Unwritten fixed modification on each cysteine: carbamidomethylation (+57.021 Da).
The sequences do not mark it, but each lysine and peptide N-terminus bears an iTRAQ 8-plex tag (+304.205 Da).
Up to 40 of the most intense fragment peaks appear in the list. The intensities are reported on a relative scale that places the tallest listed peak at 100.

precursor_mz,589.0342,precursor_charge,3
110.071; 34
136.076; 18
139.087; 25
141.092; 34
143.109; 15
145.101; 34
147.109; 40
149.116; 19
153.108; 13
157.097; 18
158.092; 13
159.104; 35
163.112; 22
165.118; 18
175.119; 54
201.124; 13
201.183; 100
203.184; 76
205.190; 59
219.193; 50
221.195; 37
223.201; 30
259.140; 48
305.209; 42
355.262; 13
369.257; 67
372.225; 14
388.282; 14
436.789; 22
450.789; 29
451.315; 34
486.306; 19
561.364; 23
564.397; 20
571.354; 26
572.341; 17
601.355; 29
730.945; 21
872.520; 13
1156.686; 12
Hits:
#1 KYATELK	98%
Error: -6.0 ppm; Matched intensity: 21%; Cleavages seen: 5 of 6; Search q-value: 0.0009; Order not shown by the fragments: T4-E5
Peaks accounted for:
451.315 → y1
564.397 → y2
369.257 → b1++
450.789 → b2++
486.306 → b3++
601.355 → b5++
136.076 → Imm-Y
305.209 → cleaved tag

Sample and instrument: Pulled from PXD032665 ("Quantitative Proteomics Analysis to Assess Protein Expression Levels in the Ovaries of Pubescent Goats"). The biological material was derived from Capra hircus. Sample details: strain: Anhui white goat; material: ovary; itraq mix: prepubertal and pubertal ovaries. The digest was prepared with trypsin. Data were collected on Q Exactive HF.